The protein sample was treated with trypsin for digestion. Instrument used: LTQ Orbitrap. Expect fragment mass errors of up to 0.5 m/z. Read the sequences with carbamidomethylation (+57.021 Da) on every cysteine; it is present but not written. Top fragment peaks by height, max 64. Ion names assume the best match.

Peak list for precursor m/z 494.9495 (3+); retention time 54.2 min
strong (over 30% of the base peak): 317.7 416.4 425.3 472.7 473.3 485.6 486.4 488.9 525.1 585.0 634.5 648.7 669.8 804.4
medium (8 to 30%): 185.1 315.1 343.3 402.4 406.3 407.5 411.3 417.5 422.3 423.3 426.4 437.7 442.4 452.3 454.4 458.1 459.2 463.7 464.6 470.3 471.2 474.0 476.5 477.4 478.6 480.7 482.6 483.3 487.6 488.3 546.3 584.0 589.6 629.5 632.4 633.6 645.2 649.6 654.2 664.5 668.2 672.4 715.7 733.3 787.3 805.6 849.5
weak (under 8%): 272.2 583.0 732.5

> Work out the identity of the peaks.
y4 (422.3); y6 (634.5); y6^2 (317.7); y7 (733.3); y8 (804.4); y12^2 (585.0); y14^2 (669.8); b4 (315.1); b10 (849.5); b10^2 (425.3); b11^2 (474.0); b9-18 (732.5); b10-18^2 (416.4); precursor-18^3 (488.9); y8+i (805.6)

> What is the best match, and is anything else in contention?
#1 GSGLGLHGAVPDIGVK(+6.02) | 98%

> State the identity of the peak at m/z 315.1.
m/z 315.1 corresponds to b4, i.e. the first 4 residues (GSGL), charge 1+.

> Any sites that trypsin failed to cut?
No.

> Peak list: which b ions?
b4, b10 and b11.